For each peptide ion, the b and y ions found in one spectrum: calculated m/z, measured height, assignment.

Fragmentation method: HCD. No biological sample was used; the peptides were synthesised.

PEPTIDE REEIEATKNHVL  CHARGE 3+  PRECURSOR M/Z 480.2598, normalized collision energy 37
1. [132.102]=18 [y1]
2. [231.170]=8 [y2]
3. [286.151]=14 [b2]
4. [368.229]=14 [y3]
5. [391.730]=3 [y7²⁺]
6. [415.194]=90 [b3]
7. [482.272]=7 [y4]
8. [528.278]=66 [b4]
9. [536.275]=12 [b9²⁺]
10. [604.805]=100 [b10²⁺]
11. [610.367]=8 [y5]
12. [657.320]=71 [b5]
13. [711.415]=8 [y6]
14. [728.357]=22 [b6]
15. [782.452]=4 [y7]
16. [829.405]=18 [b7]
17. [957.500]=11 [b8]
18. [1071.543]=10 [b9]

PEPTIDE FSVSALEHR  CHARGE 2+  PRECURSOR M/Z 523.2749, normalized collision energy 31
1. [175.119]=10 [y1]
2. [235.108]=24 [b2]
3. [312.178]=18 [y2]
4. [313.174]=5 [y5²⁺]
5. [356.690]=12 [y6²⁺]
6. [406.225]=14 [y7²⁺]
7. [421.208]=3 [b4]
8. [441.220]=14 [y3]
9. [449.741]=13 [y8²⁺]
10. [492.245]=2 [b5]
11. [554.305]=23 [y4]
12. [605.329]=3 [b6]
13. [625.342]=28 [y5]
14. [712.374]=100 [y6]
15. [734.372]=3 [b7]
16. [811.442]=40 [y7]
17. [898.474]=25 [y8]

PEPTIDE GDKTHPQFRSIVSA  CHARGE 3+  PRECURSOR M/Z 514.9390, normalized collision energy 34
1. [173.056]=6 [b2]
2. [177.087]=100 [y2]
3. [270.132]=5 [b5²⁺]
4. [276.155]=3 [y3]
5. [301.151]=5 [b3]
6. [382.688]=3 [b7²⁺]
7. [402.198]=12 [b4]
8. [502.780]=14 [y9²⁺]
9. [539.257]=48 [b5]
10. [571.309]=3 [y10²⁺]
11. [577.789]=21 [b10²⁺]
12. [621.833]=5 [y11²⁺]
13. [632.373]=6 [y6]
14. [634.331]=56 [b11²⁺]
15. [683.865]=30 [b12²⁺]
16. [685.881]=7 [y12²⁺]
17. [727.381]=9 [b13²⁺]
18. [743.394]=4 [y13²⁺]
19. [779.441]=15 [y7]
20. [907.500]=8 [y8]
21. [1004.552]=18 [y9]
22. [1267.654]=2 [b11]

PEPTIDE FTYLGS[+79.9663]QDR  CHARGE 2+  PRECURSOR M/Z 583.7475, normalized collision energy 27
1. [175.119]=19 [y1]
2. [249.123]=69 [b2]
3. [290.146]=6 [y2]
4. [378.158]=7 [y6²⁺]
5. [412.187]=33 [b3]
6. [418.204]=12 [y3]
7. [459.689]=53 [y7²⁺]
8. [510.213]=14 [y8²⁺]
9. [525.271]=7 [b4]
10. [585.203]=12 [y4]
11. [642.224]=82 [y5]
12. [755.308]=81 [y6]
13. [918.372]=100 [y7]
14. [1019.419]=21 [y8]

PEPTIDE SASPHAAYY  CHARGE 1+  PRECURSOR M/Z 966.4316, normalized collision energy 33
1. [246.108]=11 [b3]
2. [480.220]=83 [b5]
3. [551.257]=100 [b6]
4. [622.294]=89 [b7]
5. [624.278]=22 [y5]
6. [721.330]=43 [y6]
7. [785.358]=39 [b8]
8. [808.362]=6 [y7]

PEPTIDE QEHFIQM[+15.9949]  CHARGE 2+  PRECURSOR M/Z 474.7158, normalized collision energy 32
1. [166.053]=100 [y1]
2. [294.112]=6 [y2]
3. [395.167]=14 [b3]
4. [542.236]=14 [b4]
5. [655.320]=8 [b5]

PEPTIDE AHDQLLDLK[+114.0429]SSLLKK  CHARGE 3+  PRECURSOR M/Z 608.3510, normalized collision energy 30
1. [147.113]=34 [y1]
2. [209.103]=92 [b2]
3. [275.208]=29 [y2]
4. [283.140]=1 [b5²⁺]
5. [324.130]=20 [b3]
6. [388.292]=13 [y3]
7. [397.196]=2 [b7²⁺]
8. [452.189]=22 [b4]
9. [459.293]=27 [y7²⁺]
10. [501.376]=8 [y4]
11. [515.835]=53 [y8²⁺]
12. [565.273]=54 [b5]
13. [573.348]=23 [y9²⁺]
14. [574.807]=7 [b9²⁺]
15. [588.408]=23 [y5]
16. [618.323]=2 [b10²⁺]
17. [629.890]=14 [y10²⁺]
18. [675.440]=100 [y6]
19. [678.357]=29 [b6]
20. [686.432]=12 [y11²⁺]
21. [718.381]=3 [b12²⁺]
22. [750.461]=12 [y12²⁺]
23. [774.923]=3 [b13²⁺]
24. [793.384]=62 [b7]
25. [807.975]=85 [y13²⁺]
26. [876.504]=5 [y14²⁺]
27. [906.468]=34 [b8]
28. [917.578]=31 [y7]
29. [1030.662]=10 [y8]
30. [1145.689]=24 [y9]
31. [1148.606]=3 [b9]
32. [1258.773]=7 [y10]
33. [1371.857]=2 [y11]

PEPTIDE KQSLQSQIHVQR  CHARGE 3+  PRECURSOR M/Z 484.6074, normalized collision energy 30
1. [175.119]=18 [y1]
2. [257.161]=9 [b2]
3. [270.156]=34 [y4²⁺]
4. [293.171]=6 [b5²⁺]
5. [303.178]=29 [y2]
6. [326.698]=8 [y5²⁺]
7. [336.687]=4 [b6²⁺]
8. [344.193]=3 [b3]
9. [390.727]=2 [y6²⁺]
10. [400.717]=1 [b7²⁺]
11. [402.246]=52 [y3]
12. [434.243]=19 [y7²⁺]
13. [457.277]=6 [b4]
14. [498.273]=15 [y8²⁺]
15. [525.788]=8 [b9²⁺]
16. [539.305]=100 [y4]
17. [554.815]=16 [y9²⁺]
18. [575.322]=2 [b10²⁺]
19. [585.336]=9 [b5]
20. [598.331]=66 [y10²⁺]
21. [639.352]=2 [b11²⁺]
22. [652.389]=43 [y5]
23. [662.360]=29 [y11²⁺]
24. [672.367]=6 [b6]
25. [780.448]=16 [y6]
26. [800.426]=15 [b7]
27. [867.480]=41 [y7]
28. [913.510]=8 [b8]
29. [995.538]=19 [y8]
30. [1108.622]=5 [y9]
31. [1195.654]=2 [y10]